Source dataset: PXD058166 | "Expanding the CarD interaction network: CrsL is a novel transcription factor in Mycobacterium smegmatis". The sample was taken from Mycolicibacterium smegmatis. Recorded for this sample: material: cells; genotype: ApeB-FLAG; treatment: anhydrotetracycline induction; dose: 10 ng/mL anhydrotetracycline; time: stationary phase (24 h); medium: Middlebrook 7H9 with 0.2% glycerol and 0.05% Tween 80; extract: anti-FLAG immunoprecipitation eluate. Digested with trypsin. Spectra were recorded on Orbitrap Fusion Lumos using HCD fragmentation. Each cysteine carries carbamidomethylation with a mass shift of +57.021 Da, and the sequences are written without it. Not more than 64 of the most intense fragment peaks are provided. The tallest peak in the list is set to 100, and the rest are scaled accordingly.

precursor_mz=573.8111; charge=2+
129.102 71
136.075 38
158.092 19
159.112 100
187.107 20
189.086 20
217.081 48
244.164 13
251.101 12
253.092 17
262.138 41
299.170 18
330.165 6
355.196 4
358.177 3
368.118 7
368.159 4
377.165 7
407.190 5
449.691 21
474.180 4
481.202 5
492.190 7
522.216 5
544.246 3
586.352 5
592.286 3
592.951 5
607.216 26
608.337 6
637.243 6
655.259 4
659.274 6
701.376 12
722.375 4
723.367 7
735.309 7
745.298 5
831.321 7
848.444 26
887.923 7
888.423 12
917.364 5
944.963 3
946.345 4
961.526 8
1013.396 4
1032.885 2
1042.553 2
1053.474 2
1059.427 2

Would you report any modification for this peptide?
No, none to report.

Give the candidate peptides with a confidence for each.
NALFDTLQPK (0.99)

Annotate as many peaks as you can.
y2 = 244.164; y5 = 586.352; y6 = 701.376; y7 = 848.444; y8 = 961.526; b3 = 299.170; y1-H2O = 129.102; y3-NH3 = 355.196; a2 = 158.092